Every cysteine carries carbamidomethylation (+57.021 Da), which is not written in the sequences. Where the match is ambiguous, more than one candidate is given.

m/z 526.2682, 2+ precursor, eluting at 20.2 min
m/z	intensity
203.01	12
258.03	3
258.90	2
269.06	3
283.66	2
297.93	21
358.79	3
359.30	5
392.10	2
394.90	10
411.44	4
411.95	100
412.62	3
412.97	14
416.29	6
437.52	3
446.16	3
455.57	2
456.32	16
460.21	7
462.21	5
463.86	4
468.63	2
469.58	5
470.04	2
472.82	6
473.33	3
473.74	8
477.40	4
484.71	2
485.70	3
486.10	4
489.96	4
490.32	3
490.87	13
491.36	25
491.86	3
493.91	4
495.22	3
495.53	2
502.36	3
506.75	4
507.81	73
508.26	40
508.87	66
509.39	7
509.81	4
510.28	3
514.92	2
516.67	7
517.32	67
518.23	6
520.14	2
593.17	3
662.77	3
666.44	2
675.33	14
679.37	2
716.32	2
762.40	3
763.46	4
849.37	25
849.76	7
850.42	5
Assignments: {"392.10": "y4", "675.33": "y7 +PVS", "762.40": "y8 +S", "849.37": "y9 +S", "203.01": "b2 +TT", "462.21": "y5-NH3", "517.32": "precursor-H2O^2"}
Peptide candidates:
1. TTSSPVSSSAK [secure]
PTMs: none
Monoisotopic mass: 1050.5193 Da
Cleavages seen: 4 of 10
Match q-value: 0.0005
Order not fixed by the main ion series: P5-S7, S8-K11

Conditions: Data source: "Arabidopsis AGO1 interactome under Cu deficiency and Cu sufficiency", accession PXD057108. The sample under study is from Arabidopsis thaliana. Conditions of this sample: strain: Col-0; material: seedlings; time: 12 days growth; extract: Strep-Tactin affinity purification of TST-AGO1 complexes. The protease used was trypsin. Note that the data were acquired on Orbitrap Fusion with CID fragmentation. Fragment tolerance: 0.5 m/z.